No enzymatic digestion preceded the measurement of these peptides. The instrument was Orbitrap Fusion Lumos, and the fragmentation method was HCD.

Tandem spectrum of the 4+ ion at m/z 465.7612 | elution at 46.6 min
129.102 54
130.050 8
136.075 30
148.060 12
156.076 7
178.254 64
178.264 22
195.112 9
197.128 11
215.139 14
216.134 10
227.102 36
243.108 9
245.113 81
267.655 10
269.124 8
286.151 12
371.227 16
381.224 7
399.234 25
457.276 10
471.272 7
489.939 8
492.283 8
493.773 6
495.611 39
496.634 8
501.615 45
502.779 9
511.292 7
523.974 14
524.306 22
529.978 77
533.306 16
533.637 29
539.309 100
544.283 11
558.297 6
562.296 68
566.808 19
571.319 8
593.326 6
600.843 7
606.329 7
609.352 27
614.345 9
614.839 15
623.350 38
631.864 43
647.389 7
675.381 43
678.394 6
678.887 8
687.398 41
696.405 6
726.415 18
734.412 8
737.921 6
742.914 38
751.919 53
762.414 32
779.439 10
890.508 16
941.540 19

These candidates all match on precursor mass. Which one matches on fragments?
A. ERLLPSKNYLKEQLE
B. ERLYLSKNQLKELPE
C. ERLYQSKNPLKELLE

ERLYLSKNQLKELPE (B). The b and y ions that match come to 4 for A, 16 for B and 4 for C.

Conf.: 99%
Peaks accounted for: 130.050 is y1-H2O; 136.075 is imm(Y); 148.060 is y1; 216.134 is internal SK; 227.102 is y2-H2O; 243.108 is internal NQ; 245.113 is y2; 269.124 is b2-NH3; 286.151 is b2; 371.227 is internal LKE; 381.224 is b3-H2O; 399.234 is b3; 492.283 is internal YLSK; 493.773 is b8-H2O^2; 501.615 is b12^3; 502.779 is b8^2; 539.309 is b13^3; 544.283 is b4-H2O; 558.297 is b9-NH3^2; 562.296 is b4; 566.808 is b9^2; 593.326 is y10^2; 614.345 is b10-H2O^2; 614.839 is b10-NH3^2; 623.350 is b10^2; 647.389 is a5; 675.381 is b5; 678.394 is b11-H2O^2; 678.887 is b11-NH3^2; 687.398 is b11^2; 742.914 is b12-H2O^2; 751.919 is b12^2; 762.414 is b6; 890.508 is b7